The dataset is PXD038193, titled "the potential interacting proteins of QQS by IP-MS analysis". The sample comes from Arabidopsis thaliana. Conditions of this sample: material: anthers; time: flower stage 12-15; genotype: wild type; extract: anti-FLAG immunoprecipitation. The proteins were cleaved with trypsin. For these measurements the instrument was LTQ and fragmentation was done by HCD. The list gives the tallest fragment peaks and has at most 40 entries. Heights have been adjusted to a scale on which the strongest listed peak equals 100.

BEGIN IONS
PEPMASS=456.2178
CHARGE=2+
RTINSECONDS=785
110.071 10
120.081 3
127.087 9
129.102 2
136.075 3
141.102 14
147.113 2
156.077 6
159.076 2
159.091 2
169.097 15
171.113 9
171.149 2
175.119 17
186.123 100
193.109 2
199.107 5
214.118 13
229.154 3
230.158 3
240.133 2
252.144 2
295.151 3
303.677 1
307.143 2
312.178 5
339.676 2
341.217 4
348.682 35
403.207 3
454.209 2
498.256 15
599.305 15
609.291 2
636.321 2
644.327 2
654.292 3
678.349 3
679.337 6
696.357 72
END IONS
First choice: GTVAEFC[Carbamidomethyl]K
Match confidence: 0.90
Mass error: -0.9 ppm; Explained intensity: 4%; Backbone bonds with an ion: 5 of 7; Measured neutral mass: 910.421 Da
Peaks accounted for:
mz,ion
120.081,immonium F
129.102,y1-H2O+
147.113,y1+
159.076,b2+
240.133,b3-H2O+
307.143,y2+
454.209,y3+
654.292,y5+